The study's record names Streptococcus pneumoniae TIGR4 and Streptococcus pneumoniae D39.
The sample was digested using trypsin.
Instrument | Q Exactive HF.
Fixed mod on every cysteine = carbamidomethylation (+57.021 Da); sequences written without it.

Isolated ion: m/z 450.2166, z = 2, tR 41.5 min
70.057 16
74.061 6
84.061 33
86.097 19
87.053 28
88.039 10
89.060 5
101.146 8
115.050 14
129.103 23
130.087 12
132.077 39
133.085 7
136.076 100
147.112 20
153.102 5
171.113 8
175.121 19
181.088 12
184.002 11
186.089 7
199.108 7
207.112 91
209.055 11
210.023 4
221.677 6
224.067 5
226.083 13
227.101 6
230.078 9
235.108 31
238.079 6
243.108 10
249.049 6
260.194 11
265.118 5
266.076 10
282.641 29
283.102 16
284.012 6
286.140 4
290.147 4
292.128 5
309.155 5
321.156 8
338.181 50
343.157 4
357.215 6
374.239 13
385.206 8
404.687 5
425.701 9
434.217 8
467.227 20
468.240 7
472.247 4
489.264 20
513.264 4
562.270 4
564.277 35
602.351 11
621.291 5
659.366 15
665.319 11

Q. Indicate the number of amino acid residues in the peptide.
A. 7 residues long.

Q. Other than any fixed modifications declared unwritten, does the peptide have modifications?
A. No, there is none to report.

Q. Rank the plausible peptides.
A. AYTPEYR [fairly confident]

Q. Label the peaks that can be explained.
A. 136.08 imm. Y | 207.11 a2 | 338.18 y2 | 564.28 y4 | 235.11 b2 | 282.64 y4²⁺ | 467.23 y3 | 175.12 y1 | 665.32 y5 | 171.11 internal-TP-CO | 321.16 y2-NH3 | 199.11 internal-TP | 74.06 imm. T | 227.10 internal-PE | 265.12 internal-YT

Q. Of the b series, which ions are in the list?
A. b2.